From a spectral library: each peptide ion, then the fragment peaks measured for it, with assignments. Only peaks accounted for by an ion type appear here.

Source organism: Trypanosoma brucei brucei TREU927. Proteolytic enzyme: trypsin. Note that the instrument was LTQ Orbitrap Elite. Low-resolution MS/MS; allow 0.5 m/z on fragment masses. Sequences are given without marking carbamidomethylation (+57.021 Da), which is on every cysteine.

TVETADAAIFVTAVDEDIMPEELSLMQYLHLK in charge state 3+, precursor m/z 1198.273
599.38 | 48 b6-H2O
741.45 | 84 b8-H2O
759.49 | 66 b8
801.24 | 242 y13^2
872.54 | 114 b9
932.53 | 45 y7
1036.29 | 58 y17-H2O^2
1045.74 | 103 y8
1100.64 | 79 b11-H2O
1102.93 | 354 y18^2
1118.75 | 113 b11
1119.71 | 55 b11 M+1
1132.70 | 85 y9
1133.62 | 67 y9 M+1
1152.36 | 791 y19^2
1219.69 | 55 b12
1238.42 | 685 y21^2
1272.73 | 130 b13-H2O
1273.76 | 75 b13-H2O M+1
1287.92 | 386 y22^2
1290.76 | 69 b13
1361.52 | 999 y23^2
1371.83 | 74 b14-H2O
1417.98 | 533 y24^2
1453.53 | 369 y25^2
1488.84 | 103 y26^2
1546.57 | 205 y27^2
1582.02 | 88 y28^2
1582.89 | 109 y13-H2O
1600.97 | 502 y13
1601.91 | 325 y13 M+1
1632.61 | 68 y29^2
1697.18 | 194 y30^2
1732.02 | 112 y14
1733.04 | 62 y14 M+1
ID confidence: 90%

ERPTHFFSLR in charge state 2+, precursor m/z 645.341
268.15 | 29 b2-H2O
269.09 | 128 b2-NH3
286.10 | 94 b2
522.42 | 46 y4
580.99 | 829 y9^2
621.24 | 26 b5
636.53 | 999 prec-H2O^2
669.46 | 51 y5
768.41 | 19 b6
806.51 | 20 y6
915.54 | 25 b7
1004.54 | 329 y8
1005.55 | 164 y8 M+1
1087.68 | 26 a9
1115.59 | 63 b9
1116.67 | 22 b9 M+1
ID confidence: 99%

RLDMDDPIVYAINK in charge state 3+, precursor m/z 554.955
354.22 | 393 y6^2
374.13 | 162 y3 or b6^2
422.29 | 685 b7^2
445.30 | 197 y4
459.39 | 454 y8^2
478.87 | 474 b8^2
519.30 | 214 b9-H2O^2
528.39 | 999 b9^2
591.45 | 67 y5-NH3
608.40 | 727 y5
609.54 | 291 y5 M+1
645.55 | 145 b11^2
701.73 | 210 b12^2
707.41 | 973 y6
708.49 | 181 y6 M+1
746.44 | 316 b6
750.00 | 68 b13-H2O^2
758.93 | 68 b13^2
820.69 | 116 y7
843.43 | 186 b7
956.53 | 500 b8
957.64 | 107 b8 M+1
1055.70 | 130 b9
ID confidence: 99%

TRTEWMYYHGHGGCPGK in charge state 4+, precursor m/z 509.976
301.21 | 26 y3
385.33 | 30 y8^2
411.66 | 131 y11^3
453.87 | 157 y9^2
455.48 | 103 y12^3
488.26 | 157 b4
489.25 | 49 b4 M+1
535.46 | 295 y10^2
575.19 | 32 y6
616.99 | 999 y11^2
635.08 | 99 b9^2
674.45 | 116 b5
682.53 | 256 y12^2
805.45 | 42 b6
806.52 | 22 b6 M+1
ID confidence: 99%

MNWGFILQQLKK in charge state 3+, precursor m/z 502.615
229.05 | 44 b2-NH3
246.05 | 97 b2
432.15 | 68 b3
486.65 | 88 b8-H2O^2
538.12 | 165 y9^2
631.09 | 999 y10^2
688.16 | 935 y11^2
749.44 | 40 b6
757.70 | 21 y6
ID confidence: 99%

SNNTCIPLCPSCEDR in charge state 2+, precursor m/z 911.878
417.32 | 64 b4
577.20 | 28 b5
672.38 | 126 b6-H2O
673.25 | 183 b6-NH3
674.27 | 50 b6-NH3 M+1
690.38 | 165 b6
763.39 | 344 y6
764.39 | 89 y6 M+1
868.37 | 167 y14^2
900.53 | 33 b8
923.49 | 119 y7
924.42 | 39 y7 M+1
1042.52 | 35 b9-H2O
1043.47 | 74 b9-NH3
1044.53 | 27 b9-NH3 M+1
1060.55 | 97 b9
1061.48 | 41 b9 M+1
1133.48 | 999 y9
1134.50 | 514 y9 M+1
1246.63 | 69 y10
ID confidence: 99%